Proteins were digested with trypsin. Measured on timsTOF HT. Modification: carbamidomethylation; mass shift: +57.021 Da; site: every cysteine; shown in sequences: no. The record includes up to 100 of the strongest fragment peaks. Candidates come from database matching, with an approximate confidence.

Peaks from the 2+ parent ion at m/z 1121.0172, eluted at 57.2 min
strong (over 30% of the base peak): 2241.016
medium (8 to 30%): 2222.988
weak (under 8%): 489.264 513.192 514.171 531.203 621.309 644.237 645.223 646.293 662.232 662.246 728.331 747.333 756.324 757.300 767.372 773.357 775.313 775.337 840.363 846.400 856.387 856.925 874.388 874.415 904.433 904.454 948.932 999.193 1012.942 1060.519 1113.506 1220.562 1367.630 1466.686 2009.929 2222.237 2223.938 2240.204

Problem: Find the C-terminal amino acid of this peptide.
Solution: K, lysine.

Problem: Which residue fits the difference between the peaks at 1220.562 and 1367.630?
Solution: The spacing comes out at 147.068. That corresponds to phenylalanine (F), residue mass 147.068.

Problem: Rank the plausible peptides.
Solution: ETNADMIVFCGVHFMAEAAK - 99%

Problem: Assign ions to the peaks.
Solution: 489.264 = y5, 513.192 = b5-H2O, 514.171 = b5-NH3, 531.203 = b5, 644.237 = b6-H2O, 645.223 = b6-NH3, 662.246 = b6, 747.333 = a7, 767.372 = y7, 775.337 = b7, 846.400 = a8, 856.387 = b8-H2O, 874.388 = b8, 904.433 = y8, 948.932 = y17 2+, 1060.519 = y10, 1220.562 = y11, 1367.630 = y12, 1466.686 = y13, 2241.016 = precursor